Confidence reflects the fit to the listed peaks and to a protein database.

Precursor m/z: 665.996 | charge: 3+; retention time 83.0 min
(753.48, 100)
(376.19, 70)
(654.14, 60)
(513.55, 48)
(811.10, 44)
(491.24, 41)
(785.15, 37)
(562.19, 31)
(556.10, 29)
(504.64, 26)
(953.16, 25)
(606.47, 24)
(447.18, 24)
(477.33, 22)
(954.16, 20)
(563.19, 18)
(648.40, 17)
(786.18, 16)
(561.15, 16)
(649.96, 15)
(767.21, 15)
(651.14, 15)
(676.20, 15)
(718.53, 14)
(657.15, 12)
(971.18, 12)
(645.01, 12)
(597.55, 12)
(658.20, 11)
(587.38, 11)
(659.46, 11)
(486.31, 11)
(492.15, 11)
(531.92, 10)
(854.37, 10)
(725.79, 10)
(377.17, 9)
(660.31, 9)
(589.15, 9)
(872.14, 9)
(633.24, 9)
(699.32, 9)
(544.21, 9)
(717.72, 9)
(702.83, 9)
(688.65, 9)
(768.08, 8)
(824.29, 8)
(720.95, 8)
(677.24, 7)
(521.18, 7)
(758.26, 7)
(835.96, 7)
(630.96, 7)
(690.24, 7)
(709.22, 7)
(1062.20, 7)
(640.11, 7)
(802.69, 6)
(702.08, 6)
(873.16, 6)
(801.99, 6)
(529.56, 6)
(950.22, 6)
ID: (+229.16)-GAYC(+47.98)LSVSDFDNAK(+229.16) (prob. 85%)
Modifications: a TMT 6/10/11-plex tag on the N-terminus, trioxidation on C4 and a TMT 6/10/11-plex tag on K14
Molecular formula: C80[13C]8H136N18[15N]2O30S
Theoretical neutral mass: 1994.9661 Da
Bond coverage: 9 of 13
From protein: Proto-oncogene tyrosine-protein kinase Src (Src, P05480)
Location: 184-197
Order taken from the database: G1-Y3, C4-L5, S6-V7
Fragment matches: 376.19 y1, 377.17 y1 M+1, 447.18 y2, 486.31 b7(2+), 513.55 y7(2+), 521.18 b3, 529.56 b8(2+), 544.21 y3-17, 561.15 y3, 587.38 b9(2+), 606.47 y9(2+), 654.14 b4-18, 676.20 y4, 677.24 y4 M+1, 709.22 b11-18(2+), 767.21 b5-18, 768.08 b5-18 M+1, 785.15 b5, 786.18 b5 M+1, 811.10 b13(2+)

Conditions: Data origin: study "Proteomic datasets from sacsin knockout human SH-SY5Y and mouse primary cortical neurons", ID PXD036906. The sample was obtained from Mus musculus. Digested with trypsin. Ion dissociation was performed by CID. Low-resolution MS/MS; allow 0.5 m/z on fragment masses.